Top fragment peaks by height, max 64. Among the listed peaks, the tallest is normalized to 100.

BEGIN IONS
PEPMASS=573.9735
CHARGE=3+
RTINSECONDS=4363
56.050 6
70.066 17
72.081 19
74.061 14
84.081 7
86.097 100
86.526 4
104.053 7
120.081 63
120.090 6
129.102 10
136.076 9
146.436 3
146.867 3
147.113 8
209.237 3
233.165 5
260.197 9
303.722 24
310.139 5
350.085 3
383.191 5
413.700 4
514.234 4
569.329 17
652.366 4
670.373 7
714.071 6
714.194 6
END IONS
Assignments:
ion	m/z
y(1)	147.113
y(1)(2+)	74.061
y(2)	260.197
y(5)	569.329
y(6)	670.373
b(5)	514.234
y(1)-H2O	129.102
y(6)-H2O	652.366
int(PPD)	310.139
int(PEGV)	383.191
immonium P	70.066
immonium V	72.081
immonium K-NH3	84.081
immonium L/I	86.097
immonium M	104.053
immonium F	120.081
immonium Y	136.076
Suggested sequence: MPEGVYIFLTPPDIK
Certainty: 90%
Modifications: none | Monoisotopic mass: 1718.8953 Da | Intensity explained: 81% | Bond coverage: 5 of 14 | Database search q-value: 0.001 | Species: Fructobacillus tropaeoli | Observed mass: 1718.899 Da | Stretches of unproven order: M1-V5, Y6-L9, P11-D13

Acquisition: The specimen is from Fructobacillus tropaeoli. Sample details: strain: CRL 2034; material: cell-free extract; medium: MRSf; time: 24 h growth; extract: size-exclusion chromatography selenium peak fraction, trypsin digest. Proteins were proteolysed with trypsin. Peptides were fragmented with HCD and the spectra were recorded on Q Exactive HF.